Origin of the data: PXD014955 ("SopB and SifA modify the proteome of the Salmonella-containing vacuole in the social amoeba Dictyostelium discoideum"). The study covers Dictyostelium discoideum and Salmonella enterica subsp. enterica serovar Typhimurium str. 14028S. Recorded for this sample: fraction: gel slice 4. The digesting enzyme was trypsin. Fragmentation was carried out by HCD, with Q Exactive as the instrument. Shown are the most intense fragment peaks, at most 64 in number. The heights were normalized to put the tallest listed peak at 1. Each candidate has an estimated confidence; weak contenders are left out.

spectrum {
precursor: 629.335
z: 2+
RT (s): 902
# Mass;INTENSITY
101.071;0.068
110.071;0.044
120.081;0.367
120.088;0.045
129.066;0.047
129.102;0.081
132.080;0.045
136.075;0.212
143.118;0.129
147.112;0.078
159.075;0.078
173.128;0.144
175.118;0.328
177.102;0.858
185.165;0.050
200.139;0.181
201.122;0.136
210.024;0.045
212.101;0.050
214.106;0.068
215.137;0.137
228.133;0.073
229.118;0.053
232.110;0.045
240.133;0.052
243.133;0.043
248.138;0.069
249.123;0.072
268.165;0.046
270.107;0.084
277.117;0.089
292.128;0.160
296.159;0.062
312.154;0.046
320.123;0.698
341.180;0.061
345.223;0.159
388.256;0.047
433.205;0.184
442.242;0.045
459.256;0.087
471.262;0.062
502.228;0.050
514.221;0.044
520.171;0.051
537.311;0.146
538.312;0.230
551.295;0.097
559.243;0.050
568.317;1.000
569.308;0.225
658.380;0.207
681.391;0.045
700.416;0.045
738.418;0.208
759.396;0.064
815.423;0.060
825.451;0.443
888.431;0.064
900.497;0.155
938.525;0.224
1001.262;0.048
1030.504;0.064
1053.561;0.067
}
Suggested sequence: [+57.0215]-FDLSGIPPAQR, probability 0.85 or another sequence or form, probability 0.15
Molecular formula: C56H88N16O17
Calculated monoisotopic mass: 1256.6513 Da
Bonds covered: 8 of 10
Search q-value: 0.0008
Neutral mass: 1256.655 Da
Order taken from the database: P8-Q10
Ion assignments: 568.317 [y5+] | 177.102 [a1+] | 320.123 [b2+] | 825.451 [y8+] | 120.081 [F immonium] | 175.118 [y1+] | 938.525 [y9+] | 738.418 [y7+] | 433.205 [b3+] | 292.128 [a2+] | 173.128 [internal LS-CO] | 201.122 [internal LS] | 551.295 [y5-NH3+] | 101.071 [Q immonium] | 1053.561 [y10+] | 471.262 [y4+] | 229.118 [internal DL] | 502.228 [b4-H2O+] | 559.243 [b5-H2O+] | 268.165 [internal GIP] | 681.391 [y6+]